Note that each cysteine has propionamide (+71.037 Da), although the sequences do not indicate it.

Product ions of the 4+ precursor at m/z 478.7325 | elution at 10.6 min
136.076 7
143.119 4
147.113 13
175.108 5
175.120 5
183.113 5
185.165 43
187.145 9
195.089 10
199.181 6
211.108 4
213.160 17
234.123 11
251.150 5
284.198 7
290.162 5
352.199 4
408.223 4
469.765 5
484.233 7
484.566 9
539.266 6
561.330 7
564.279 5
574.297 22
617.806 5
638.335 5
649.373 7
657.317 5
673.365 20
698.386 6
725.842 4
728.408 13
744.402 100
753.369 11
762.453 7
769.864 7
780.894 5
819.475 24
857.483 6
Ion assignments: 147.113 (y1) | 561.330 (y5) | 698.386 (y6) | 564.279 (y9++) | 657.317 (y11++) | 725.842 (y12++) | 484.233 (y12+++) | 211.108 (b2-NH3) | 136.076 (immonium Y) | 484.566 (y12+++ iso1)
ID: LNFSHGT[Formyl]HEYHAETIK 0.35

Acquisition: Sample source (organism): Homo sapiens. Sample details: material: brain tissue, Brodmann area 39; extract: sarkosyl-insoluble fraction; clinical group: progressive supranuclear palsy. Proteolytic enzyme: trypsin. The spectra come from Q Exactive HF, and fragmentation was by HCD.